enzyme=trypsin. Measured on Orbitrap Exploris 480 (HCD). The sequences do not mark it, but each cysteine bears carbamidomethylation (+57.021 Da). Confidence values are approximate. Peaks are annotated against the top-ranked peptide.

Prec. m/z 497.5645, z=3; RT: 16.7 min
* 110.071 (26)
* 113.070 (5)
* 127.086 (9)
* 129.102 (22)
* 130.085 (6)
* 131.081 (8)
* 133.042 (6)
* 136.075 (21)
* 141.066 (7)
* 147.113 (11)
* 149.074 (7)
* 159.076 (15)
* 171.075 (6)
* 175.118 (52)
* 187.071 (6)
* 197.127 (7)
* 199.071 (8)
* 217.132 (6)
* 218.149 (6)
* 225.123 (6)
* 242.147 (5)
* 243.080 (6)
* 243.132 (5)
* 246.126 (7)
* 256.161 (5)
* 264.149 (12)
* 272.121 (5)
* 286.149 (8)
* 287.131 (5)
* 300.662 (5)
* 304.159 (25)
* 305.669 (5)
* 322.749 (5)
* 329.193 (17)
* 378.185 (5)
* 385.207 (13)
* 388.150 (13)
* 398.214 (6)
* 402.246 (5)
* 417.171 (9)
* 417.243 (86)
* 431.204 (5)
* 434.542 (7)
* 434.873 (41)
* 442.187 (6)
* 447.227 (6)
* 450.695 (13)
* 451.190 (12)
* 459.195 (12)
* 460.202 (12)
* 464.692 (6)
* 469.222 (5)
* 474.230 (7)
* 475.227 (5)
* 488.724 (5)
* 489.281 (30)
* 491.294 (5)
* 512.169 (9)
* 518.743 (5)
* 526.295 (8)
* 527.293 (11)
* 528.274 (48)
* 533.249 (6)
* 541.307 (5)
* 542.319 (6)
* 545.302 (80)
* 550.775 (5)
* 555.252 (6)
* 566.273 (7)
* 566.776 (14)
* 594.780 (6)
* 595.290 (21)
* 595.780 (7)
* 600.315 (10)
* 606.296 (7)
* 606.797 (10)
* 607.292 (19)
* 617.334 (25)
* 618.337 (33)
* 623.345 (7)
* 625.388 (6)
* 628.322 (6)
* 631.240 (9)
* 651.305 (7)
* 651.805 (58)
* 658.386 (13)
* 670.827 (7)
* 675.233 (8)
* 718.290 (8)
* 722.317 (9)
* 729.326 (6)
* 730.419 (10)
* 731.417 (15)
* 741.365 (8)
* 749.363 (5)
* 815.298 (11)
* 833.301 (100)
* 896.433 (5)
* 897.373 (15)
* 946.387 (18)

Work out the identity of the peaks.
y_1+ +R = 175.118; y_2+ +E = 304.159; y_3+ +L = 417.243; y_4+ +Q = 545.302; y_5+ +L = 658.386; b_2+ +GT = 159.076; b_4+ +YH = 459.195; b_6+ +GD = 631.240; b_8+ +SD = 833.301; b_9+ +L = 946.387; y_2-H2O+ = 286.149; y_2-NH3+ = 287.131; y_4-H2O+ = 527.293; y_4-NH3+ = 528.274; y_4-H2O++ = 264.149; b_2-H2O+ = 141.066; b_8-H2O+ = 815.298; b_9-H2O++ = 464.692; a_2+ = 131.081; a_4+ = 431.204; internal-LE-H2O = 225.123; internal-LQ = 242.147; internal-LE = 243.132; imm. H = 110.071; imm. Y = 136.075

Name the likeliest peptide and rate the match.
  GTYHGDSDLQLER, 0.99

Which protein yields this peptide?
Tubulin beta-4A chain (TUBB4A, P04350), residues 34 to 46; number of other genes with the same peptide: 1.

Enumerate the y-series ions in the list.
y1, y2, y3, y4 and y5.